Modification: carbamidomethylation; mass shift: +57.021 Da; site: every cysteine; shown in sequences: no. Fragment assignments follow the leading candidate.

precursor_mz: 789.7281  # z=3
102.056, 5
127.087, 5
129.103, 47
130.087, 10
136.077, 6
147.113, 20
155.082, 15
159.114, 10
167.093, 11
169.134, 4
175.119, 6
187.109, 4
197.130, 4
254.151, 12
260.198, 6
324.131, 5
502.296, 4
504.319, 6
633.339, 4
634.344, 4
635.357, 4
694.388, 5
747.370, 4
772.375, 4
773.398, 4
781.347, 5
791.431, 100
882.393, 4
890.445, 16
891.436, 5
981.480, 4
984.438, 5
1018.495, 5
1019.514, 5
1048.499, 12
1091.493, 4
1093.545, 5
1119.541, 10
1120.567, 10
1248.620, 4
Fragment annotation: 147.11 = y1, 260.20 = y2, 502.30 = y4, 633.34 = y5, 890.45 = y7, 1018.50 = y8, 1119.54 = y9, 155.08 = b2, 254.15 = b3, 694.39 = b8, 791.43 = b9, 1019.51 = b13, 1120.57 = b14, 1248.62 = b15, 129.10 = y1-H2O, 130.09 = y1-NH3, 1048.50 = y21-H2O++, 127.09 = a2, 169.13 = int. PV-CO, 197.13 = int. PV
Peptide: GPVKPTGGPGGGGTQTQQ[+0.9840]QMNQLK - 50%; or GPVKPTGGPGGGGTQTQQQ[+0.9840]MNQLK - 40%
Positional isomers that this scan does not fully resolve.

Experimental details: Taxonomy: Homo sapiens. Fragmentation used: HCD.